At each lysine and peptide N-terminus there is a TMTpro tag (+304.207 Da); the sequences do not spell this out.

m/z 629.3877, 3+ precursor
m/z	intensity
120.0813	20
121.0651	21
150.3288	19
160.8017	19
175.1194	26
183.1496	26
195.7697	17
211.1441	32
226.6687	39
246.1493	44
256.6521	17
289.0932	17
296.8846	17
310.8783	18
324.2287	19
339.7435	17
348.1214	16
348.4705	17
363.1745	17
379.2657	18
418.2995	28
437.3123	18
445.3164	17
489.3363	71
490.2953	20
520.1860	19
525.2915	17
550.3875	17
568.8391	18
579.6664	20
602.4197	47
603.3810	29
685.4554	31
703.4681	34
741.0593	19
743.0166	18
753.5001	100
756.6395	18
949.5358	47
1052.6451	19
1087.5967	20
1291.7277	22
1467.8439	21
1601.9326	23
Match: LALTMDLAPLLLAAR
Chance of being right: 99%
Precursor error: +0.9 ppm
Intensity explained: 40%
Cleavages seen: 8 of 14
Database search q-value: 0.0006
Order not shown by the fragments: L7-A8, P9-A14
Fragment annotation:
175.12	y1
324.23	internal PLL
348.12	internal TMD
418.30	b1
437.31	internal PLLL
489.34	b2
602.42	b3
685.46	b4-H2O
703.47	b4
753.50	y7
949.54	b6
1052.65	y10

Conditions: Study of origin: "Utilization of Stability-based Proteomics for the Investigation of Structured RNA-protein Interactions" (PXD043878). Biological source: Homo sapiens. Experimental condition: strain: LNCaP; material: nuclear lysate. The peptides result from digestion with trypsin. These are HCD spectra acquired on Orbitrap Exploris 480.